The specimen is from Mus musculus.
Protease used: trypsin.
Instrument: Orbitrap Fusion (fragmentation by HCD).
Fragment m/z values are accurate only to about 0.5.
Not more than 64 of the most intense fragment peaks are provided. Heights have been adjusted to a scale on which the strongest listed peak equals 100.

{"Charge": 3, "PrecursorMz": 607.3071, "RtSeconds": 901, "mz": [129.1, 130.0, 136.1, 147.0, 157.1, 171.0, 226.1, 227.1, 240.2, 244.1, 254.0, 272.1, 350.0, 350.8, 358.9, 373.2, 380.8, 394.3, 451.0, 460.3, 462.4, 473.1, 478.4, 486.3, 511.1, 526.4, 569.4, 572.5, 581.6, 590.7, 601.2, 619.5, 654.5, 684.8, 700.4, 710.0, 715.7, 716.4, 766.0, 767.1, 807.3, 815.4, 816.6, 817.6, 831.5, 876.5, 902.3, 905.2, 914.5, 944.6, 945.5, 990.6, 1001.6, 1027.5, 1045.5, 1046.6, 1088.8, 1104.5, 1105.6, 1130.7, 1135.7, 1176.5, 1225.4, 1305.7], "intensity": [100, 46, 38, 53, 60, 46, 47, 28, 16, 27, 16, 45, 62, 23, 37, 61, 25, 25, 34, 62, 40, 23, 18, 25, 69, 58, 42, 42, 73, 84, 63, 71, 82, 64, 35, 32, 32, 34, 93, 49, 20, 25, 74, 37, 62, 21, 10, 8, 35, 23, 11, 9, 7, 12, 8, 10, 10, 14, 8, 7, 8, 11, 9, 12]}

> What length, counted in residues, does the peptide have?
Number of residues: 16.

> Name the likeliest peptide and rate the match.
STTPKEMTLDQKSPEK
Assignment confidence: confident

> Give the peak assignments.
147.0 -> y1, 373.2 -> y3, 460.3 -> y4, 716.4 -> y6, 358.9 -> y6²⁺, 831.5 -> y7, 944.6 -> y8, 1045.5 -> y9, 1176.5 -> y10, 1305.7 -> y11, 766.0 -> y13²⁺, 511.1 -> y13³⁺, 816.6 -> y14²⁺, 876.5 -> b8, 1104.5 -> b10, 129.1 -> y1-H2O, 1027.5 -> y9-H2O, 807.3 -> y14-H2O²⁺, 486.3 -> b9-H2O²⁺, 945.5 -> y8 13C, 1105.6 -> b10 13C